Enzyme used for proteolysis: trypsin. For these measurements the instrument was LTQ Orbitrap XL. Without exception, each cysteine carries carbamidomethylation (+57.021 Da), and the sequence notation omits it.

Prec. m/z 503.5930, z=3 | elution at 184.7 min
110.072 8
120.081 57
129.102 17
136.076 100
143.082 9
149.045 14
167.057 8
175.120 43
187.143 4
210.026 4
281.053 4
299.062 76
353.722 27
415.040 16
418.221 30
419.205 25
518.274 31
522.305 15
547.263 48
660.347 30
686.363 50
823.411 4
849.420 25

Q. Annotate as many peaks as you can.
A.
immonium Y	136.076
immonium F	120.081
b6	686.363
y4	547.263
y1	175.120
b4	518.274
y3	418.221
y5	660.347
b7	849.420
b3	419.205
y6	823.411

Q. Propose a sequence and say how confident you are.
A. RFDVPAYLEGWR - 0.99

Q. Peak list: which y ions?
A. y1, y3, y4, y5 and y6.

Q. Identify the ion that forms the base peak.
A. m/z 136.076 is immonium Y: the immonium ion of tyrosine.